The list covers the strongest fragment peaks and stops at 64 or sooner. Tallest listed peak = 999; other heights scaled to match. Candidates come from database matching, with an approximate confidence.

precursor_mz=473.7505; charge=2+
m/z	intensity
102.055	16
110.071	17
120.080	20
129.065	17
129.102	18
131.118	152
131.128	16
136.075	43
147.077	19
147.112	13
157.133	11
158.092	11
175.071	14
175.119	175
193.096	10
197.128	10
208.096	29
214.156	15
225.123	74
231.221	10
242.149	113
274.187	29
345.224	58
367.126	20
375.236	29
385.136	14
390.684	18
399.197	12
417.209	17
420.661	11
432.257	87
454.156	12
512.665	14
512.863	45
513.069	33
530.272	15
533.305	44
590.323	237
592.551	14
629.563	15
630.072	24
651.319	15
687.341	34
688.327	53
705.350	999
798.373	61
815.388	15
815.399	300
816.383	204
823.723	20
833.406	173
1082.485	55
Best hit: LAGGSADTVR
Posterior probability: 90%
Other candidates: none
Mods: none
Calculated mass: 945.4880 Da
Mass error: -1.6 ppm
Share of listed intensity explained: 63%
Backbone bonds with an ion: 5 of 9
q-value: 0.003
Residues the ladder does not order: A2-G3, G4-D7
Peak identities:
705.350 y7
815.399 y9-H2O
816.383 y9-NH3
175.119 y1
833.406 y9
242.149 b3
688.327 y7-NH3
687.341 y7-H2O
274.187 y2
375.236 y3
417.209 y9²⁺
129.065 int. AG
214.156 a3
158.092 y1-NH3
157.133 a2

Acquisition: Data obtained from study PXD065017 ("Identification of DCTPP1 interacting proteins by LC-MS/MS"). The sample was obtained from Homo sapiens. Sample conditions: strain: HTR-8/SVneo; material: cell lysate; treatment: anti-HA immunoprecipitation; extract: anti-HA immunoprecipitate, in-gel tryptic digest. Cleaved with trypsin. The instrument used was Orbitrap Eclipse. Fragment peaks have been charge-reduced to 1+ wherever their charge could be determined.